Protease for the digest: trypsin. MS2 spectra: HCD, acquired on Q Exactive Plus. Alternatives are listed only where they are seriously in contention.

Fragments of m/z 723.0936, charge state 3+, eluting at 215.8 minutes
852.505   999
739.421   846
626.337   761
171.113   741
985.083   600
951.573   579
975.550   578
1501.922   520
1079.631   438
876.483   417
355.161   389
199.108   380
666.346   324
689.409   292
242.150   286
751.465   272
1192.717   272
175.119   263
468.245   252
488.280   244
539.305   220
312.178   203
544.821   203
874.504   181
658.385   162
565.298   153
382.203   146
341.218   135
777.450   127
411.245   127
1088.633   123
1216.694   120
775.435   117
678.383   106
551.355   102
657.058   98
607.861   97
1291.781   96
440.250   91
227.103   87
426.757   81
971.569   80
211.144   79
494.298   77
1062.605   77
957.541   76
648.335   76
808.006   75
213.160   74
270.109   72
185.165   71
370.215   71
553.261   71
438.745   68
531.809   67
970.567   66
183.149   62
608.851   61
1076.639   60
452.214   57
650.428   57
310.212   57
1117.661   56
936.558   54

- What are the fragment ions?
  171.113 (a2), 175.119 (y1), 183.149 (internal LP-CO), 185.165 (internal IV-CO), 199.108 (b2), 211.144 (internal LP), 213.160 (internal IV), 227.103 (internal PE), 242.150 (internal QL), 310.212 (internal PIV), 312.178 (y2), 341.218 (internal VLQ), 355.161 (internal PEQ), 370.215 (y6(2+)), 411.245 (y3), 426.757 (y7(2+)), 452.214 (internal PPEQ), 468.245 (internal PEQL), 531.809 (y9-NH3(2+)), 539.305 (y4), 551.355 (internal PIVLQ), 553.261 (b5), 565.298 (internal PPEQL), 626.337 (y5), 648.335 (b6-H2O), 650.428 (internal PIVLQV), 657.058 (y17(3+)), 666.346 (b6), 678.383 (internal PEQLPI), 689.409 (y18(3+)), 739.421 (y6), 751.465 (y13(2+)), 808.006 (y14(2+)), 852.505 (y7), 876.483 (b8), 936.558 (y16(2+)), 951.573 (y8), 957.541 (b9-H2O), 975.550 (b9), 985.083 (y17(2+)), 1062.605 (y9-NH3), 1079.631 (y9), 1088.633 (b10), 1192.717 (y10), 1216.694 (b11), 1291.781 (y11), 1501.922 (y13)

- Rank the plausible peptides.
  TPPEQLPIVLQVLLSQVHR, probability 85%; PTPEQLPIVLQVLLSQVHR, probability 15%